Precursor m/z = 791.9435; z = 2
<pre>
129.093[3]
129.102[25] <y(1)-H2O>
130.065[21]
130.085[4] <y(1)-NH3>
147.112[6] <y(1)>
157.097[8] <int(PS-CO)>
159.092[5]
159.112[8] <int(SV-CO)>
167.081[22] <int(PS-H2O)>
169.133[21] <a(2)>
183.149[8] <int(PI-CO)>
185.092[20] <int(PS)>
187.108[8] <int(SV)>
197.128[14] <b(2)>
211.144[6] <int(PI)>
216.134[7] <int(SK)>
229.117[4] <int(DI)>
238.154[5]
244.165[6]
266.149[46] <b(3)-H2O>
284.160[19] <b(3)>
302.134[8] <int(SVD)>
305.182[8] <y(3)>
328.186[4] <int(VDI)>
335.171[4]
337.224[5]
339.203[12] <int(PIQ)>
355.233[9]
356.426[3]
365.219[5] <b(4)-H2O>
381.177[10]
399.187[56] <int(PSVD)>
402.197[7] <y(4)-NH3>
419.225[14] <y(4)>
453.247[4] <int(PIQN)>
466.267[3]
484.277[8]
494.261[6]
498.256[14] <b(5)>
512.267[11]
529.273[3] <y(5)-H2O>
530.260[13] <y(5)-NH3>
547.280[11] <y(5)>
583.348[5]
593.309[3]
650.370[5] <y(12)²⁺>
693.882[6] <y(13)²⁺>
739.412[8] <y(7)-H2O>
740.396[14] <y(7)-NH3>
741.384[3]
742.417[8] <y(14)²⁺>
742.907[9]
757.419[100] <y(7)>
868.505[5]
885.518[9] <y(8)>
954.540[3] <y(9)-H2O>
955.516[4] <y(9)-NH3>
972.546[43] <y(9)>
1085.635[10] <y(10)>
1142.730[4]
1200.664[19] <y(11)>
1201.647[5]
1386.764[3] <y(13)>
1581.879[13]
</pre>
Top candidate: VPSVDISKPIQNGTK
Match confidence: 99%
Modified residues: none | Share of listed intensity explained: 81% | Cleavages seen: 12 of 14 | From protein: Pyruvate carboxylase (pyc, A0A0B6AIT7) | Precursor neutral mass: 1581.872 Da | Stretches of unproven order: P9-I10, G13-T14

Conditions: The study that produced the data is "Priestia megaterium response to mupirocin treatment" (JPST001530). Sampled organism(s): Priestia megaterium NBRC 15308 = ATCC 14581. Conditions of this sample: strain: NBRC 15308 (ATCC 14581). Digested with trypsin. The measurements were made on Q Exactive.